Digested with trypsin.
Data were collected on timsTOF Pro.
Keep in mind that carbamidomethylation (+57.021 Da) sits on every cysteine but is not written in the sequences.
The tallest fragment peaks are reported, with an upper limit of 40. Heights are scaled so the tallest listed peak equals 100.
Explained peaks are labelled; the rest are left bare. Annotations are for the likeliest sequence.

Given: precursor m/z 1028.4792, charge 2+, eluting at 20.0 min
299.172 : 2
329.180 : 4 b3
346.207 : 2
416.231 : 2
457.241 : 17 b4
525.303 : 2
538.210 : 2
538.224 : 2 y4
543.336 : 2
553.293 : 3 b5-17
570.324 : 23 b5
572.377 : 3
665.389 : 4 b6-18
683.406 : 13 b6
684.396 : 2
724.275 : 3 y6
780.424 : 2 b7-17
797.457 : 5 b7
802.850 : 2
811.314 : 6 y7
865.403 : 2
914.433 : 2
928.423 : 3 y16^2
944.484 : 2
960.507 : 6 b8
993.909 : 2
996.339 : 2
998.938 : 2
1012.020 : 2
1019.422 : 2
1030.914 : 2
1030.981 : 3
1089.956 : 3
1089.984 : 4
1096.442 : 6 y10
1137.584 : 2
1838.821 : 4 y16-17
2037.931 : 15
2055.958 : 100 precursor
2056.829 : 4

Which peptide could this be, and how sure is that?
SLQQILNYGDISDADM[+15.9949]EK (99%)

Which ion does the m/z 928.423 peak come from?
The peak at m/z 928.423 belongs to y16^2, i.e. the last 16 residues (QQILNYGDISDADMEK), charge 2+.

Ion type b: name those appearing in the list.
b3, b4, b5, b6, b7 and b8.

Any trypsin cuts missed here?
Zero.